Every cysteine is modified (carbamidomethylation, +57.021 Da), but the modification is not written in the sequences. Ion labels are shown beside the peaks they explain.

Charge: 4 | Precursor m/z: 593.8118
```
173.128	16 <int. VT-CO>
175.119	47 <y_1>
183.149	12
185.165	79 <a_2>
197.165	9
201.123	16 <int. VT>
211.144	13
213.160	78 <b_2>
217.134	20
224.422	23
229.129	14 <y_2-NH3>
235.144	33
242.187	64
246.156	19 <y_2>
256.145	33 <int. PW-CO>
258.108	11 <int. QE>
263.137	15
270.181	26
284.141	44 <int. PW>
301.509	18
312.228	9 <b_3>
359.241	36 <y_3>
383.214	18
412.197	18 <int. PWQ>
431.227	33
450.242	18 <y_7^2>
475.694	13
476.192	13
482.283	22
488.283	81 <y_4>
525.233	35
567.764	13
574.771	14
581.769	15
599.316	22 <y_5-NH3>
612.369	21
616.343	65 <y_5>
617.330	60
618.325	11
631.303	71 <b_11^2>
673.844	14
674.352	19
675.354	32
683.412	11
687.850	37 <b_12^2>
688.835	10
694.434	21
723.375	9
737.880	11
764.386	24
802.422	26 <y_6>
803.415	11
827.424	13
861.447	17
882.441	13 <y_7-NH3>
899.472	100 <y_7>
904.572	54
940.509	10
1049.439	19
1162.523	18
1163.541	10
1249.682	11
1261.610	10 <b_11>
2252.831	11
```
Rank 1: IVVTEMEHHANLVPWQELAR
Certainty: 99%
Elemental formula: C106H166N30O30S; Precursor mass error: +3.1 ppm; Intensity explained: 51%; Cleavages seen: 11 of 19; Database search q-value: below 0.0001

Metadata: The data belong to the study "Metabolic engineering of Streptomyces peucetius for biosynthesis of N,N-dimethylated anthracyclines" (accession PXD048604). The sample analysed here came from Streptomyces peucetius subsp. caesius. For digestion, trypsin was used. Instrument: Q Exactive HF; fragmentation: HCD.